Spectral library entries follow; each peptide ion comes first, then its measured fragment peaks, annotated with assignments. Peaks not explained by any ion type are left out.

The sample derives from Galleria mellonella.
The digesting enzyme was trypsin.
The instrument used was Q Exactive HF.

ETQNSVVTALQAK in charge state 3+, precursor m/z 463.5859
- 201.124 | 12 "y2-NH3"
- 202.083 | 8 "internal NS"
- 213.087 | 12 "b2-H2O"
- 218.151 | 17 "y2"
- 230.114 | 8 "internal TQ"
- 242.150 | 15 "internal LQ"
- 243.109 | 10 "internal QN"
- 286.178 | 8 "internal SVV"
- 312.129 | 10 "internal QNS-H2O"
- 313.188 | 15 "internal ALQ"
- 328.199 | 16 "y3-H2O"
- 329.182 | 22 "y3-NH3"
- 330.142 | 7 "internal QNS"
- 341.147 | 12 "b3-H2O"
- 346.210 | 19 "y3"
- 359.157 | 6 "b3"
- 455.189 | 10 "b4-H2O"
- 459.293 | 43 "y4"
- 473.196 | 6 "b4"
- 530.331 | 46 "y5"
- 542.221 | 36 "b5-H2O"
- 560.234 | 27 "b5"
- 631.379 | 100 "y6"
- 659.306 | 7 "b6"
- 712.439 | 8 "y7-H2O"
- 730.447 | 50 "y7"
Reliability: 0.99

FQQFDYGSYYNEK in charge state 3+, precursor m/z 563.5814
- 226.083 | 10 "internal NE-H2O"
- 235.108 | 19 "internal FD-CO"
- 244.093 | 9 "internal NE"
- 248.141 | 13 "a2"
- 258.147 | 20 "y2-H2O"
- 259.108 | 15 "b2-NH3"
- 263.103 | 18 "internal FD"
- 276.132 | 59 "b2"
- 276.160 | 9 "y2"
- 277.139 | 8 "y4 2+"
- 278.113 | 22 "internal YN"
- 279.098 | 9 "internal DY"
- 290.114 | 22 "internal YGS-H2O"
- 308.124 | 16 "internal YGS"
- 373.174 | 15 "y3-NH3"
- 390.199 | 63 "y3"
- 391.162 | 37 "internal QFD"
- 404.196 | 30 "b3"
- 421.686 | 10 "y7-H2O 2+"
- 536.230 | 13 "y4-NH3"
- 553.263 | 100 "y4"
- 649.262 | 25 "b5-NH3"
- 666.292 | 40 "b5"
- 716.327 | 46 "y5"
- 803.364 | 30 "y6"
- 842.371 | 27 "y7-H2O"
- 843.358 | 14 "y7-NH3"
- 860.382 | 39 "y7"
Reliability: 0.99

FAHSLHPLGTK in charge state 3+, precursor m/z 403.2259
- 201.124 | 12 "y4-NH3 2+"
- 248.161 | 12 "y2"
- 258.164 | 57 "y5 2+"
- 268.166 | 21 "internal PLG"
- 287.171 | 21 "y3-H2O"
- 305.183 | 69 "y3"
- 320.171 | 14 "internal HSL-H2O"
- 330.523 | 18 "y9 3+"
- 338.182 | 18 "internal HSL"
- 356.173 | 20 "b3"
- 400.258 | 37 "y4-H2O"
- 418.267 | 56 "y4"
- 443.204 | 16 "b4"
- 475.242 | 34 "internal HSLH"
- 486.277 | 15 "y9-H2O 2+"
- 495.280 | 19 "y9 2+"
- 497.313 | 21 "y5-H2O"
- 515.320 | 100 "y5"
- 538.279 | 13 "b5-H2O"
- 652.379 | 12 "y6"
- 665.350 | 14 "a6"
- 693.348 | 23 "b6"
- 852.499 | 26 "y8"
Reliability: 0.99